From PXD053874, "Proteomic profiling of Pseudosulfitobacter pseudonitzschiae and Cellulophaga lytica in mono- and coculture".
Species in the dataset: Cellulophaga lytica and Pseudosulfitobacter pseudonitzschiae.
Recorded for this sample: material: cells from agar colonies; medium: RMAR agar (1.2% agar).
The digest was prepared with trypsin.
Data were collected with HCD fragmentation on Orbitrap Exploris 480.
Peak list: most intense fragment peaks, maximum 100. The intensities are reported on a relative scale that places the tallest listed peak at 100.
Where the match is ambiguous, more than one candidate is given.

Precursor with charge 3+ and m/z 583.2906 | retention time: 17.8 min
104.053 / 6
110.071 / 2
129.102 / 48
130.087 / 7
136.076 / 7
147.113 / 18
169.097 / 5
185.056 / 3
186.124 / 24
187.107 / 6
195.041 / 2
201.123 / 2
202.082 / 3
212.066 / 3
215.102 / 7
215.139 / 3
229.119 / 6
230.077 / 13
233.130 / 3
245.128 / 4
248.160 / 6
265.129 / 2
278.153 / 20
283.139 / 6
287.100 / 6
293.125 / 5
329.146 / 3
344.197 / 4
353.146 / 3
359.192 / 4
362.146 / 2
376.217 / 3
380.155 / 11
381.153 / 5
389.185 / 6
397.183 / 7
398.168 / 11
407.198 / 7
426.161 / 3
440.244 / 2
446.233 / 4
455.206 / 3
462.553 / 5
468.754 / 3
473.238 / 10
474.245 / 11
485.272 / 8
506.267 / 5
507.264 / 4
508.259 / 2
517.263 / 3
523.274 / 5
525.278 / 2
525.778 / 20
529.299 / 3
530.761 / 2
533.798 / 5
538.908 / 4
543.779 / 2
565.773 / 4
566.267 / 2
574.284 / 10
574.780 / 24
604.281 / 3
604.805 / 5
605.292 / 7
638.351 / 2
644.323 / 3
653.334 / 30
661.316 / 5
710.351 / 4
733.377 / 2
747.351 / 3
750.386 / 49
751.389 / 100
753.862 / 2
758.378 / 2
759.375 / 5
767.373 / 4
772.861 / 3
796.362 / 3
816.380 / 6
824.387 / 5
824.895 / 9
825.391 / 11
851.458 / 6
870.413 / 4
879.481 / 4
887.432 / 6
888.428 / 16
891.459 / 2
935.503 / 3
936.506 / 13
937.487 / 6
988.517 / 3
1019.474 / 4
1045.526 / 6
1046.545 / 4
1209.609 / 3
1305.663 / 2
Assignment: VDNNPYGHVNYVQTK [highly likely]
Modified residues: none | Protein match: Peptidase M16 domain protein (Celly_2535, F0RIK8) | Residues: 171-185 | Taxon: Cellulophaga lytica | Neutral mass: 1746.850 Da | Residues the ladder does not order: V9-N10, Y11-V12
Fragment ions: imm H = 110.071, y1-18 = 129.102, y1-17 = 130.087, imm Y = 136.076, y1 = 147.113, a2 = 187.107, b2 = 215.102, y2 = 248.160, b3 = 329.146, y3-17 = 359.192, y3 = 376.217, b4-17 = 426.161, y9^2+ = 523.274, y10^2+ = 604.805, y5 = 638.351, y11-18^2+ = 644.323, y11^2+ = 653.334, y12^2+ = 710.351, y13-18^2+ = 758.378, y13^2+ = 767.373, y14-17^2+ = 816.380, y14^2+ = 824.895, y14^2+ isotope = 825.391, y7 = 851.458, y8 = 988.517, y9 = 1045.526, y11 = 1305.663
Looks chimeric with: DNGKPFVEMK (2+, m/z 582.79): b2 = 230.077, y2 = 278.153, b3 = 287.100, y3 = 407.198, y4 = 506.267, y6 = 750.386, y8 = 935.503